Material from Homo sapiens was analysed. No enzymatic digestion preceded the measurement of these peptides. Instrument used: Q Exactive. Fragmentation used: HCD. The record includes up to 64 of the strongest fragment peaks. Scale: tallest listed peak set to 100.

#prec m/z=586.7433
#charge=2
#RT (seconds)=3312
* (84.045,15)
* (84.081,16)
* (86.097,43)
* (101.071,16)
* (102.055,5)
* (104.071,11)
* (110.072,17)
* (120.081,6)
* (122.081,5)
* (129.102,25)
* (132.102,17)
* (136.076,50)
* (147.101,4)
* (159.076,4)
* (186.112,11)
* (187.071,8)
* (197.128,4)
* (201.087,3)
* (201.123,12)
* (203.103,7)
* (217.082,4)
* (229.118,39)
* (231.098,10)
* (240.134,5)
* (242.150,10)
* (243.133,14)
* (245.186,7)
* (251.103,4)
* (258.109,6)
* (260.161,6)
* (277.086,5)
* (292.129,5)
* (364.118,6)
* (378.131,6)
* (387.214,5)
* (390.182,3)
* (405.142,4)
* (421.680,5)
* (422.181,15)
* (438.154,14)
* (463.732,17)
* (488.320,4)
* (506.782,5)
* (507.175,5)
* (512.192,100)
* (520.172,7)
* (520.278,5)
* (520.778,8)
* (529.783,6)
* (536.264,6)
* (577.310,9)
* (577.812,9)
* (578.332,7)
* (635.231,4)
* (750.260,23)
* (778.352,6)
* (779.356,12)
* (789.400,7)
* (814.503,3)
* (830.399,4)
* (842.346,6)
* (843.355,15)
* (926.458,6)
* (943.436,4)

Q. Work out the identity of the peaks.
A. 84.045 immonium E-H2O | 86.097 immonium L/I | 101.071 immonium Q | 102.055 immonium E | 132.102 y1 | 136.076 immonium Y | 203.103 a2 | 231.098 b2 | 242.150 y2-H2O | 243.133 y2-NH3 | 260.161 y2 | 378.131 b3 | 405.142 internal M[+15.9949]EQ | 507.175 b4 | 520.172 internal M[+15.9949]EQD | 635.231 b5 | 750.260 b6

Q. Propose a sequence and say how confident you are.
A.
- TEM[+15.9949]EQDYQL, near certain

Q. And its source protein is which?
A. Serglycin (SRGN, P10124), residues 114 to 122.